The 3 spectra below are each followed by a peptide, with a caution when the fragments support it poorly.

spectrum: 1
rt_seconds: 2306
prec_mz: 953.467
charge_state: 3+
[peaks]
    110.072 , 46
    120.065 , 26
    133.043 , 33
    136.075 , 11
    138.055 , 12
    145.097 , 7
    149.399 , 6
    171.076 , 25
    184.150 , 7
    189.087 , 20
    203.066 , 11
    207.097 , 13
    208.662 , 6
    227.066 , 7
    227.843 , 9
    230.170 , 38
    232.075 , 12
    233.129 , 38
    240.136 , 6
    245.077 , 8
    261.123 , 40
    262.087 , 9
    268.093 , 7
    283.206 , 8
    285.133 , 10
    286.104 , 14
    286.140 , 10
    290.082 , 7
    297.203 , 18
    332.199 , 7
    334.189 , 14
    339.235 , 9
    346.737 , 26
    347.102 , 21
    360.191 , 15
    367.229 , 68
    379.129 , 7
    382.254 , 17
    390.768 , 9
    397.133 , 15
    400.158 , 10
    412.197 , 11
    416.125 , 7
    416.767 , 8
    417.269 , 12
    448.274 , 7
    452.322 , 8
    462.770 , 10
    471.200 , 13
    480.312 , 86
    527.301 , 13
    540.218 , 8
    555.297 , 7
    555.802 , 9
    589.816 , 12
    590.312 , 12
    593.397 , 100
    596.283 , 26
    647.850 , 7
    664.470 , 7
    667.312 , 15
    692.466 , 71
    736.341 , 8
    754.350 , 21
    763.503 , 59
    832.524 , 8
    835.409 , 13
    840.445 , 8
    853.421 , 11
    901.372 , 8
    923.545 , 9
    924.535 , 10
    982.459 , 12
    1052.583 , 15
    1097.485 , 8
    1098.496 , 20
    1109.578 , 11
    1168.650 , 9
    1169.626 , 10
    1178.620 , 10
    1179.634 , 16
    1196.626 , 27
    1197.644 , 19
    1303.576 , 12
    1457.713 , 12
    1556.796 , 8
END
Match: (tmt)-HIIVAC(cam)EGSPYVPVHFDASVEDST
Conf.: secure, 99%
PTMs: a TMT 6/10/11-plex tag on the N-terminus and carbamidomethylation on C6
Theoretical neutral mass: 2857.3796 Da
Backbone bonds with an ion: 11 of 23
Source protein: Ribonuclease pancreatic (RNASE1, P07998)
Location: 133-156
Fragment assignments: y1 +T at 120.065; y2 +S at 207.097; y12 at 1303.576; b1 +(tmt)-H at 367.229; b2 +I at 480.312; b3 +I at 593.397; b3(2+) at 297.203; b4 +V at 692.466; b4(2+) at 346.737; b5 +A at 763.503; b5(2+) at 382.254; b7 +C(cam)E at 1052.583; b8(2+) +G at 555.297; b9 +S at 1196.626; y2-H2O at 189.087; b9-H2O at 1178.620; b9-H2O(2+) at 589.816; a1 at 339.235; a2 at 452.322; a4 at 664.470; internal DS at 203.066; internal ED-H2O at 227.066; internal AC(cam) at 232.075; internal PY-CO at 233.129; internal ED at 245.077; internal PY at 261.123; internal C(cam)E-CO at 262.087; internal HF at 285.133; internal C(cam)E at 290.082; internal PVH at 334.189; internal C(cam)EG at 347.102; internal PYV at 360.191; internal HFD at 400.158; internal HFDA at 471.200; internal PVHFD at 596.283; imm H at 110.072; imm C(cam) at 133.043; imm Y at 136.075; whole tag at 230.170; b8(2+) 13C at 555.802; b9-H2O(2+) 13C at 590.312

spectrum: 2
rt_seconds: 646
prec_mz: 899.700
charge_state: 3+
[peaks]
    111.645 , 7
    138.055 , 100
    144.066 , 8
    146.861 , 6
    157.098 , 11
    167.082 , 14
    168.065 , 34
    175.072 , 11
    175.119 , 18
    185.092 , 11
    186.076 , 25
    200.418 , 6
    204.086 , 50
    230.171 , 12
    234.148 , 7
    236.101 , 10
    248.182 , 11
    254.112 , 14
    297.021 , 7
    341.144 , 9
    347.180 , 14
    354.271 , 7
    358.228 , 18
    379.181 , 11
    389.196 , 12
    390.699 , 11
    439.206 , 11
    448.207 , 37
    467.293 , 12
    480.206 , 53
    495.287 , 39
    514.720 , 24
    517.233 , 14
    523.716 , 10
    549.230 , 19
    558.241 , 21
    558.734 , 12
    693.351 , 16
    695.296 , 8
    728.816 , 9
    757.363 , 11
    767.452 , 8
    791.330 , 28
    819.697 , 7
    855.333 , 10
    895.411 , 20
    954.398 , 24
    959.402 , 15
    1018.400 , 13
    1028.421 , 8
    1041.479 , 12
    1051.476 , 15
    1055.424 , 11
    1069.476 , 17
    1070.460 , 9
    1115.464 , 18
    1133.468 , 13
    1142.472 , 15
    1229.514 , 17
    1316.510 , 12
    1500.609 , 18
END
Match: (tmt)-QHM(ox)DSDSSPSSSSTYC(cam)NQM(ox)MR
Conf.: uncertain, 55%
Competing matches: (tmt)-QHM(ox)DSDSSPSSSSTYC(cam)NQMM(ox)R (uncertain, 40%)
Source protein: Ribonuclease pancreatic (RNASE1, P07998)
Location: 39-59
Fragment assignments for the leading candidate: y1 +R at 175.119; y5 at 695.296; y6 +C(cam) at 855.333; y7 +Y at 1018.400; b1 +(tmt)-Q at 358.228; b2 +H at 495.287; b4 +M(ox)D at 757.363; b4(2+) at 379.181; b6 +SD at 959.402; b6(2+) at 480.206; b7(2+) +S at 523.716; b8 +S at 1133.468; y3-CH4SO at 389.196; y6-CH4SO at 791.330; y7-CH4SO at 954.398; y9-CH4SO at 1142.472; y13-CH4SO at 1500.609; b4-CH4SO at 693.351; b6-CH4SO at 895.411; b7-H2O at 1028.421; b7-H2O(2+) at 514.720; b8-CH4SO at 1069.476; b8-H2O at 1115.464; b8-H2O(2+) at 558.241; b8-NH3(2+) at 558.734; a2 at 467.293; whole tag at 230.171

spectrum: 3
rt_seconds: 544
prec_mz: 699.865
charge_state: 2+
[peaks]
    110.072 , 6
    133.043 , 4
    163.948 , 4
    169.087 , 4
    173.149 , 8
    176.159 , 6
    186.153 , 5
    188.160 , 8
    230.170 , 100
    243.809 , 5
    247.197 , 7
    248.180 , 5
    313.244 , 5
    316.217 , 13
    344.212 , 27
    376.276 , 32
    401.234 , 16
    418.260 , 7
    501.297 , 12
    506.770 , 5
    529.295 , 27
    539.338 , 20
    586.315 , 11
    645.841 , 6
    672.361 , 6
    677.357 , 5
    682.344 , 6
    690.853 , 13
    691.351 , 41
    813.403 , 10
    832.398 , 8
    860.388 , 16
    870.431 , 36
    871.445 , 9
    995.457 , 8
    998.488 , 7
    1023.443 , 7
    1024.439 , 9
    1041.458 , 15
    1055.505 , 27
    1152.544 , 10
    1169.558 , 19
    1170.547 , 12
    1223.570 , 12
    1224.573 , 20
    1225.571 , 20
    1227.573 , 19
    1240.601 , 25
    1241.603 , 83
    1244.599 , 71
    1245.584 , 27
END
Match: (tmt)-NGQGNC(cam)YK(tmt)
Conf.: secure, 99%
PTMs: a TMT 6/10/11-plex tag on the N-terminus, carbamidomethylation on C6 and a TMT 6/10/11-plex tag on K8
Theoretical neutral mass: 1397.7127 Da
Backbone bonds with an ion: 6 of 7
Source protein: Ribonuclease pancreatic (RNASE1, P07998)
Location: 95-102
Fragment assignments: y1 +K(tmt) at 376.276; y2 +Y at 539.338; y4 +NC(cam) at 813.403; y5 +G at 870.431; y6 +Q at 998.488; y7 +G at 1055.505; b1 +(tmt)-N at 344.212; b2 +G at 401.234; b3 +Q at 529.295; b4 +G at 586.315; b6 +NC(cam) at 860.388; b7 +Y at 1023.443; b5-H2O at 682.344; a1 at 316.217; a3 at 501.297; a7 at 995.457; parent-H2O(2+) at 690.853; parent-NH3(2+) at 691.351; imm C(cam) at 133.043; whole tag at 230.170; b7 13C at 1024.439

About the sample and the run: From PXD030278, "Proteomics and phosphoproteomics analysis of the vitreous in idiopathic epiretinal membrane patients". The analysed material came from Homo sapiens. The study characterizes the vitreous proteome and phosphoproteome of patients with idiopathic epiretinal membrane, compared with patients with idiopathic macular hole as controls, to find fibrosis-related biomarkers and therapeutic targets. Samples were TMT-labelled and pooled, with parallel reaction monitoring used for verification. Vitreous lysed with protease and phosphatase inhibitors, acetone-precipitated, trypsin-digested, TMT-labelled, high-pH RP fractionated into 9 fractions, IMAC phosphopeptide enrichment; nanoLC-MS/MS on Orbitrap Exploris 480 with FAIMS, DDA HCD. Proteolytic enzyme: trypsin. The measurements used Orbitrap Exploris 480 as the mass spectrometer and HCD for fragmentation.